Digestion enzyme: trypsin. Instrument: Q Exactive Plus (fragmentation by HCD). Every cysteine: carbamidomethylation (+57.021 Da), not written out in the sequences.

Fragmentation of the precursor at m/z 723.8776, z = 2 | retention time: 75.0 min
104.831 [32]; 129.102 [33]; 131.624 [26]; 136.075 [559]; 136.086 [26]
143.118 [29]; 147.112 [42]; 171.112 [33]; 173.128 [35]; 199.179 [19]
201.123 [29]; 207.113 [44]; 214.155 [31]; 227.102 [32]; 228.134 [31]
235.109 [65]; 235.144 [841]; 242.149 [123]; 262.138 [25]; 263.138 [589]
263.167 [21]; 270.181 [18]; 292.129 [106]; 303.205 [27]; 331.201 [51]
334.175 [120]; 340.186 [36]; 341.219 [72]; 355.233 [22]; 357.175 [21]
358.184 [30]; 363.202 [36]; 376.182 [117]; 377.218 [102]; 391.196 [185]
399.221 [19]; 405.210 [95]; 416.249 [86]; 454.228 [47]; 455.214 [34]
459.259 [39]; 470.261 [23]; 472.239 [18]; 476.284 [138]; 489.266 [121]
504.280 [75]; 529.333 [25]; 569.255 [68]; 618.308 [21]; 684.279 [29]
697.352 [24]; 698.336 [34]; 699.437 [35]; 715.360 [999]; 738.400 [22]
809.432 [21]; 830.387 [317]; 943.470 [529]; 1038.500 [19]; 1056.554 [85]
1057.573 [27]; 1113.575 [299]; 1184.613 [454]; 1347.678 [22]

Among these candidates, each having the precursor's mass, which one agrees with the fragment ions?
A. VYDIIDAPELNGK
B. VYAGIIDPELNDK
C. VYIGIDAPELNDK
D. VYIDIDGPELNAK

B, which is VYAGIIDPELNDK.

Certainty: 99%
Ions assigned:
- y1-H2O, 129.102
- Imm-Y, 136.075
- internal GI-CO, 143.118
- y1, 147.112
- internal GI, 171.112
- internal YA-CO, 207.113
- internal PE, 227.102
- internal LN, 228.134
- internal YA, 235.109
- a2, 235.144
- internal AGI, 242.149
- y2, 262.138
- b2, 263.138
- internal YAG, 292.129
- b3, 334.175
- internal PEL, 340.186
- internal AGII, 355.233
- internal ELN, 357.175
- y6^2, 358.184
- a4, 363.202
- y3, 376.182
- b4, 391.196
- internal GIID, 399.221
- internal YAGI, 405.210
- internal PELN, 454.228
- internal IDPE, 455.214
- y8^2, 472.239
- a5, 476.284
- y4, 489.266
- b5, 504.280
- internal PELND, 569.255
- y5, 618.308
- y6-H2O, 697.352
- y6-NH3, 698.336
- y6, 715.360
- y7, 830.387
- y8, 943.470
- y9, 1056.554
- y10, 1113.575
- y11, 1184.613
- y12, 1347.678